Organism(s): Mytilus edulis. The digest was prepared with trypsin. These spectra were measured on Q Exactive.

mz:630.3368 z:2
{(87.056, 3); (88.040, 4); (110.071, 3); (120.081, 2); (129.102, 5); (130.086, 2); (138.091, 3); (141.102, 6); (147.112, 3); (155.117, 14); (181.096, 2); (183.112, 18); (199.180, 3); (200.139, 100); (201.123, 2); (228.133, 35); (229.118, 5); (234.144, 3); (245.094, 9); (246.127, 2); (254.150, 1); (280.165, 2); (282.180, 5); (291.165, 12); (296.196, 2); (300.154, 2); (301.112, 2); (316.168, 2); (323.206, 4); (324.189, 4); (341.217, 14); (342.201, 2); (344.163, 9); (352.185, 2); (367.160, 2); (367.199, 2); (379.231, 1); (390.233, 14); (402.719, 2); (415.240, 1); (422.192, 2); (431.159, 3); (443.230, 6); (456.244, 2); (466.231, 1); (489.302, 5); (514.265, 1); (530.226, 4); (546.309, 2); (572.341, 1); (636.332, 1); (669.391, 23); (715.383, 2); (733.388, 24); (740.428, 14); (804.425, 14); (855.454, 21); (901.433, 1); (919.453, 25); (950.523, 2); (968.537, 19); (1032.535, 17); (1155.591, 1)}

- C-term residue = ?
  That is lysine (K).

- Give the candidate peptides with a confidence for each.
  NLLDAPM(ox)VVGSK (very high, 99%)

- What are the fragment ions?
  147.112 y1 | 234.144 y2 | 291.165 y3 | 390.233 y4 | 489.302 y5 | 636.332 y6 | 733.388 y7 | 367.199 y7²⁺ | 804.425 y8 | 402.719 y8²⁺ | 919.453 y9 | 1032.535 y10 | 228.133 b2 | 341.217 b3 | 456.244 b4 | 129.102 y1-H2O | 130.086 y1-NH3 | 572.341 y6-CH4SO | 669.391 y7-CH4SO | 715.383 y7-H2O | 740.428 y8-CH4SO | 855.454 y9-CH4SO | 968.537 y10-CH4SO | 323.206 b3-H2O | 324.189 b3-NH3 | 87.056 a1 | 200.139 a2 | 201.123 int. LD-CO | 229.118 int. LD | 245.094 int. PM(ox) | 300.154 int. LDA | 342.201 int. LLD | 344.163 int. PM(ox)V | 431.159 int. DAPM(ox) | 443.230 int. PM(ox)VV | 88.040 imm(D)